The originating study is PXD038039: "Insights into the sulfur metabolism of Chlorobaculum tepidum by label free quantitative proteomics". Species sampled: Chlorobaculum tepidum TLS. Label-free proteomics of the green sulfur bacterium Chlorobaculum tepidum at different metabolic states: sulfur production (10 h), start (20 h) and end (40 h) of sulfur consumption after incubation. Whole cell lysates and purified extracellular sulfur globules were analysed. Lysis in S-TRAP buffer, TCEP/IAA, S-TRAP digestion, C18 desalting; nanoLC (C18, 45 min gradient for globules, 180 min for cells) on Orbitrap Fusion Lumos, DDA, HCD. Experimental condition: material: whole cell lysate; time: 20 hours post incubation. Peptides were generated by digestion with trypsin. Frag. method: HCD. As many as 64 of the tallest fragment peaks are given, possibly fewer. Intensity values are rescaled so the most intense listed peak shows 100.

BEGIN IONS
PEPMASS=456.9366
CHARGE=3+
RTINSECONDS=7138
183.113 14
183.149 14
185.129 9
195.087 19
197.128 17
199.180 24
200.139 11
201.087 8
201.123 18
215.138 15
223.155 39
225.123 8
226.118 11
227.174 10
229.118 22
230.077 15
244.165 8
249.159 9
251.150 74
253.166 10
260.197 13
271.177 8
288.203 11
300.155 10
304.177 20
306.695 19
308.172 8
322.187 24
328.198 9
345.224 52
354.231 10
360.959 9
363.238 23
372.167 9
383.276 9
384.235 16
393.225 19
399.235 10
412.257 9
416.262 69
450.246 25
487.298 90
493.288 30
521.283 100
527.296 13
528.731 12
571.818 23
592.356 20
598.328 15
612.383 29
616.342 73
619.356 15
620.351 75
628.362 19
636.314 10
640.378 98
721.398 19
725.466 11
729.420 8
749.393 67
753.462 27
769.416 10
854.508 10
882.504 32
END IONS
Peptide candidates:
- LLRQELEAAGIR [99%]
Modified residues: none | Elemental formula: C59H105N19O18 | Monoisotopic mass: 1367.7885 Da | Mass error: -0.4 ppm | Matched intensity: 43% | Cleavages seen: 9 of 11 | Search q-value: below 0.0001 | Protein: Oxidoreductase, short chain dehydrogenase/reductase family (CT1143, Q8KDB1) | Observed mass: 1367.788 Da
Ion assignments:
- 640.38: b5
- 487.30: y5
- 616.34: y6
- 416.26: y4
- 345.22: y3
- 882.50: b7
- 612.38: a5
- 753.46: b6
- 199.18: a2
- 571.82: y10++
- 628.36: y11++
- 619.36: y11-H2O++
- 598.33: y6-H2O
- 527.30: int. LRQE
- 725.47: a6
- 288.20: y2
- 854.51: a7
- 227.17: b2
- 399.24: y4-NH3
- 383.28: b3
- 328.20: y3-NH3
- 271.18: y2-NH3
- 729.42: y7